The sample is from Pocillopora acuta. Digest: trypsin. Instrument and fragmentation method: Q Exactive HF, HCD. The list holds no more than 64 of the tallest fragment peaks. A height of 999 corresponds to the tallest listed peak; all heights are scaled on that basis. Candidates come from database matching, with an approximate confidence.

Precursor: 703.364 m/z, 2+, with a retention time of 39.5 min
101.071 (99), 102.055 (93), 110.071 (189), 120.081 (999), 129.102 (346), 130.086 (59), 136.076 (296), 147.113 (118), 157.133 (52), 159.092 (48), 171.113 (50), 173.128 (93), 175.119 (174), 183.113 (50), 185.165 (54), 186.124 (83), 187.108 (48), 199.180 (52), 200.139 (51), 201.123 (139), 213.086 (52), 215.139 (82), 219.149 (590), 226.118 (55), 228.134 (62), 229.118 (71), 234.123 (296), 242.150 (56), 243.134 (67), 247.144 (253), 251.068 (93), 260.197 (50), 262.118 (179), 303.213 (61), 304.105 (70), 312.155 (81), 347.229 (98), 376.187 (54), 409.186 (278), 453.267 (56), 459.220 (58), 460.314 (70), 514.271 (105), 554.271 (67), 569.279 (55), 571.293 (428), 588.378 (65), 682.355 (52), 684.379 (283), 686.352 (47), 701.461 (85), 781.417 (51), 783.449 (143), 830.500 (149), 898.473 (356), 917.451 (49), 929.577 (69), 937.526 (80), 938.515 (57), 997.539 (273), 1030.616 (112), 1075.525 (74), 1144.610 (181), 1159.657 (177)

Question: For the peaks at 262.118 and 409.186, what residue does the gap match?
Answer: The peaks are 147.068 apart, matching phenylalanine (F) with residue mass 147.068.

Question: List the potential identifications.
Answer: NFFVDVLGPNQR
Probability correct: 99%

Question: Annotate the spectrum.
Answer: 101.071 (immonium Q), 120.081 (immonium F), 171.113 (internal-LG), 175.119 (y1), 234.123 (a2), 262.118 (b2), 409.186 (b3), 514.271 (y4), 554.271 (y5-NH3), 571.293 (y5), 684.379 (y6), 783.449 (y7), 898.473 (y8), 997.539 (y9), 1144.610 (y10)
Probable co-eluting peptide: FVETVELQISLK/2 at m/z 703.40, with 147.113 (y1), 247.144 (b2), 260.197 (y2), 347.229 (y3), 376.187 (b3), 460.314 (y4), 830.500 (y7), 1030.616 (y9), 1159.657 (y10)